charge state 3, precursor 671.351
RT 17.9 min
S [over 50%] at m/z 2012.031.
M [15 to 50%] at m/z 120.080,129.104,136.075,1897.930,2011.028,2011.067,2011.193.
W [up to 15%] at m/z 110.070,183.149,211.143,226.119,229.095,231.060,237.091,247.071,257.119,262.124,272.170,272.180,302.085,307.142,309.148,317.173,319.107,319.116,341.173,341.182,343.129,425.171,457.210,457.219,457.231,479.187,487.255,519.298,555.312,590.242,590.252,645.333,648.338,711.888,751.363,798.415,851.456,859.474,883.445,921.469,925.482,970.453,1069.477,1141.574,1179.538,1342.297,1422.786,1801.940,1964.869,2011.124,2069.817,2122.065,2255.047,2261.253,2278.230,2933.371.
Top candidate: LPDKTLQFVKDHPLMDD, probability 0.90
Molecular formula: C90H142N22O28S | Share of listed intensity explained: 33% | Cleavages seen: 5 of 16 | Taxon: Homo sapiens
Peak annotations: 110.070 imm H, 120.080 imm F, 183.149 a2, 211.143 b2, 231.060 y2-H2O, 555.312 b5, 590.252 y5, 711.888 b12++, 925.482 b8-H2O, 970.453 y8, 1069.477 y9, 1422.786 b12, 1801.940 y15, 2012.031 precursor

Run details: Species sampled: Homo sapiens. The sample: run type: fraction series; strain: IHW09061; material: HLA-homozygous B lymphoblastoid cells; medium: RPMI with 15% fetal bovine serum and sodium pyruvate; extract: HLA-DQ-bound peptides (SPVL3 antibody affinity eluate); fraction: RP-HPLC fraction 22. Protease treatment was omitted before the peptides were measured. Analysis was carried out on TripleTOF 5600.